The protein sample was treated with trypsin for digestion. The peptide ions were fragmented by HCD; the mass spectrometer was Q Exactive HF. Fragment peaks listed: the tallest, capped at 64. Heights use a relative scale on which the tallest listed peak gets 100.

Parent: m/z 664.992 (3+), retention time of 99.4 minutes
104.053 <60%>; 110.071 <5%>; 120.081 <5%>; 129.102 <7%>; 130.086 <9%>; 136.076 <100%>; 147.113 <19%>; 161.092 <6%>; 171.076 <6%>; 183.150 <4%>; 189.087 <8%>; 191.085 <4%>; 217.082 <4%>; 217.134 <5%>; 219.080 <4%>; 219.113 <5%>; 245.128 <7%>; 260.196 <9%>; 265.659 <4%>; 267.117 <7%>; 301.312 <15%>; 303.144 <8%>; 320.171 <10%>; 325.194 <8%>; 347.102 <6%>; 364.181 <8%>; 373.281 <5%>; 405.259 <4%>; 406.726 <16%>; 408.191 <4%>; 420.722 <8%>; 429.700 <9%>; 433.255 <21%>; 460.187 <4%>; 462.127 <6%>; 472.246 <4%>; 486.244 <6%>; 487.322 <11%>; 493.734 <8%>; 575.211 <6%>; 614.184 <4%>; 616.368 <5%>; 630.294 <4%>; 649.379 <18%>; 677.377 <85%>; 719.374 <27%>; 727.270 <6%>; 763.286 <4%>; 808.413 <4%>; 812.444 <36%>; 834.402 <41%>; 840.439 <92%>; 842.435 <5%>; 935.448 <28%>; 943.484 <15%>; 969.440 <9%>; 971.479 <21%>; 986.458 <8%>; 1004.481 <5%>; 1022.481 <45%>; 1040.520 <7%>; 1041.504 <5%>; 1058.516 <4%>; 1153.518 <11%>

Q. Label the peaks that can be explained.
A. 147.11: y(1), 260.20: y(2), 373.28: y(3), 487.32: y(4), 616.37: y(5), 719.37: y(6), 834.40: y(7), 935.45: y(8), 1022.48: y(9), 1153.52: y(10), 320.17: b(2), 433.26: b(3), 217.13: b(3)(2+), 265.66: b(4)(2+), 677.38: b(5), 840.44: b(6), 420.72: b(6)(2+), 971.48: b(7), 486.24: b(7)(2+), 1058.52: b(8), 129.10: y(1)-18, 130.09: y(1)-17, 1004.48: y(9)-18, 303.14: b(2)-17, 405.26: a(3), 649.38: a(5), 812.44: a(6), 943.48: a(7), 161.09: internal ST-28, 171.08: internal ST-18, 189.09: internal ST, 191.09: internal MS-28, 217.08: internal TD, 219.08: internal MS, 245.13: internal PF, 347.10: internal CEN, 408.19: internal PFY, 460.19: internal CENL, 462.13: internal DCEN, 104.05: Imm-M, 120.08: Imm-F, 136.08: Imm-Y

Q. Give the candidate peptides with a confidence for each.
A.
- YRIPFYMSTDCENLLK (firm, 99%)

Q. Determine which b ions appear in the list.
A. b2, b3, b4, b5, b6, b7 and b8.

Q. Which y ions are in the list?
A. y1, y2, y3, y4, y5, y6, y7, y8, y9 and y10.

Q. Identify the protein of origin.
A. Serine/threonine-protein kinase MARK1 (Mark1, Q8VHJ5), residues 274 to 289; it is shared, with other genes numbering 2.

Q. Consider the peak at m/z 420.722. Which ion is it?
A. The signal at m/z 420.722 is annotated b(6)(2+): the first 6 residues (YRIPFY), charge 2+.